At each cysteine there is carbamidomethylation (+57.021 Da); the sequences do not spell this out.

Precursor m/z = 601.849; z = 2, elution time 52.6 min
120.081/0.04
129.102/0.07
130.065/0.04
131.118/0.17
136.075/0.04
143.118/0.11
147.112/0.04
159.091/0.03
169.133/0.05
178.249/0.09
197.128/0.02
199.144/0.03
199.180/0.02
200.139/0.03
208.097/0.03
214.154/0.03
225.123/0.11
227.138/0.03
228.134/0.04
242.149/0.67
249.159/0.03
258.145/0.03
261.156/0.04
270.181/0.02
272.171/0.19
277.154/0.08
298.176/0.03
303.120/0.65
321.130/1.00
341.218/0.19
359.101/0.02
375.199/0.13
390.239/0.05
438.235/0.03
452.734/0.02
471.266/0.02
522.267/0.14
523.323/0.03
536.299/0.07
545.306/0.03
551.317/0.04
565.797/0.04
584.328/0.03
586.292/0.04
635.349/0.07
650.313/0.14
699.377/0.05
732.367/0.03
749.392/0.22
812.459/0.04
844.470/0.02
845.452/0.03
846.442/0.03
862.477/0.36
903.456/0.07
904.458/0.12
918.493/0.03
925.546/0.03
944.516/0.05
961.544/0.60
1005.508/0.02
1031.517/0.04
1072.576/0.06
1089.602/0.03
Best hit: LQVLNLFNNK (near certain, 99%)
PTMs: none
Monoisotopic mass: 1201.6819 Da
Cleavages seen: 9 of 9
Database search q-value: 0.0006
Residues whose order the peaks leave open: none
Fragment assignments:
mz,ion
147.112,y1
261.156,y2
375.199,y3
522.267,y4
635.349,y5
749.392,y6
862.477,y7
961.544,y8
1089.602,y9
545.306,y9++
242.149,b2
341.218,b3
129.102,y1-H2O
732.367,y6-NH3
845.452,y7-NH3
944.516,y8-NH3
1072.576,y9-NH3
225.123,b2-NH3
551.317,b5-NH3
214.154,a2
200.139,QV-CO internal
228.134,QV internal
120.081,imm(F)

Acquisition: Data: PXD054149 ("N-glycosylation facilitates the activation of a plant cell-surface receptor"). The sample under study is from Arabidopsis thaliana. Conditions of this sample: material: seedlings, MIK2-HA gel band; genotype: 35S::MIK2-HA overexpression; time: 2 weeks; medium: 1/2 MS plates; extract: anti-HA immunoprecipitation, in-gel trypsin digest. Proteolysis: trypsin. Fragmentation by HCD; spectra measured on Orbitrap Fusion Lumos.